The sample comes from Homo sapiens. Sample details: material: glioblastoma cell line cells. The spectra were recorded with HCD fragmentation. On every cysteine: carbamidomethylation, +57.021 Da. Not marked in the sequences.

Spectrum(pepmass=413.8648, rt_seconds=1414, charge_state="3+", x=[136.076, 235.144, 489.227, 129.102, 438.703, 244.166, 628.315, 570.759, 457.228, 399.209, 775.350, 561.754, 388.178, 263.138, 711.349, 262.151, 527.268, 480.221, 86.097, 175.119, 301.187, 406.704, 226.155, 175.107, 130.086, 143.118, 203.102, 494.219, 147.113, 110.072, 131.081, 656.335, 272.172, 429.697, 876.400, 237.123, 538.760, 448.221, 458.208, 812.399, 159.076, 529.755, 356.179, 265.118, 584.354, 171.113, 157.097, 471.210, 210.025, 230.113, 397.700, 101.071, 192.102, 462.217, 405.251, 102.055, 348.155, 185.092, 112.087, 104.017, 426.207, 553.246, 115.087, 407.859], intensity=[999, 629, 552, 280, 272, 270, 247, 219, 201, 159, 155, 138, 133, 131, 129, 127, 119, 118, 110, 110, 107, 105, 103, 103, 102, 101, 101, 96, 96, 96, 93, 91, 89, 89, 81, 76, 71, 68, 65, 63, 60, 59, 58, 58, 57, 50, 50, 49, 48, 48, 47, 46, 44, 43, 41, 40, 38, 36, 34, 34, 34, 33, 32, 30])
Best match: VYTTM(+15.99)TQHSR - confident, 99%
Modified residues: oxidation on M5 | From protein: Protein AHNAK2 (AHNAK2, Q8IVF2) | Observed mass: 1238.573 Da | Order taken from the database: none
Marked peaks:
y1+ +R 175.119
y2+ +S 262.151
y3+ +H 399.209
y4+ +Q 527.268
y5+ +T 628.315
y6+ +M(+15.99) 775.350
y6++ 388.178
y7+ +T 876.400
y7++ 438.703
y8++ +T 489.227
y9++ +Y 570.759
b2+ +VY 263.138
y6-CH4SO+ 711.349
y6-CH4SO++ 356.179
y7-CH4SO+ 812.399
y7-CH4SO++ 406.704
y7-H2O++ 429.697
y8-CH4SO++ 457.228
y8-H2O++ 480.221
y9-CH4SO++ 538.760
y9-H2O++ 561.754
a2+ 235.144
precursor-H2O+++ 407.859
internal TT-CO 175.107
internal TT-H2O 185.092
internal TT 203.102
internal TQ 230.113
internal YT-CO 237.123
internal YT 265.118
immonium Q 101.071
immonium H 110.072
immonium R-NH3 112.087
immonium Y 136.076